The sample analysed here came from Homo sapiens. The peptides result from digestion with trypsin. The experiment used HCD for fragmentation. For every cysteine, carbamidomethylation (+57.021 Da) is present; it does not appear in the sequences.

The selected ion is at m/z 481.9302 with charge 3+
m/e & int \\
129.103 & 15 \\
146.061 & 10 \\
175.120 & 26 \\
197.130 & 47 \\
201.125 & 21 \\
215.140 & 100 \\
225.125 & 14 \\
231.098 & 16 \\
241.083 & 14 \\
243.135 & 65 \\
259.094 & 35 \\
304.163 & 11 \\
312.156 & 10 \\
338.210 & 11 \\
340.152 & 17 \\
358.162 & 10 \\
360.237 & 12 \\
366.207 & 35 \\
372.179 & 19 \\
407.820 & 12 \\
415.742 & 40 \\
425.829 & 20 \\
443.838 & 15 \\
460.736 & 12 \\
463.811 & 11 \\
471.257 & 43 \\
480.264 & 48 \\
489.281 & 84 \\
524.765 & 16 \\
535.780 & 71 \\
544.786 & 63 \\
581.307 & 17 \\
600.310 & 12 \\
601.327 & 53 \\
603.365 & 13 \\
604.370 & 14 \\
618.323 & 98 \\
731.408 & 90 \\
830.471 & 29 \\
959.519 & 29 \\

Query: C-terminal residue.
Arginine (R)

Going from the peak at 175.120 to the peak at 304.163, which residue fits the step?
The interval measures 129.043 and matches glutamine (Q) with deamidation, residue mass 129.043.

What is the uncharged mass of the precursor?
Neutral mass: 1442.769 Da; formula: (m/z − 1.00728) × 3.

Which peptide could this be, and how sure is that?
ELLEEVLEGKQ[+0.9840]R, 99%

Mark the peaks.
y1 175.120; a2 215.140; b2-H2O 225.125; internal EE-CO 231.098; internal EE-H2O 241.083; b2 243.135; internal EE 259.094; y2 304.163; b3-H2O 338.210; internal EEV-H2O 340.152; internal EEV 358.162; y6++ 366.207; internal LEE 372.179; y7++ 415.742; y8-H2O++ 471.257; y8++ 480.264; y4 489.281; y9-H2O++ 535.780; y9++ 544.786; y5-H2O 600.310; y10++ 601.327; y5 618.323; y6 731.408; y7 830.471; y8 959.519

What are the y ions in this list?
y1, y2, y4, y5, y6, y7, y8, y9 and y10.

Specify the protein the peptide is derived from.
Cingulin (CGN, Q9P2M7), residues 474 to 485.

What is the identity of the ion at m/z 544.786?
m/z 544.786 is labelled y9++, which refers to the last 9 residues (EEVLEGKQR), charge 2+.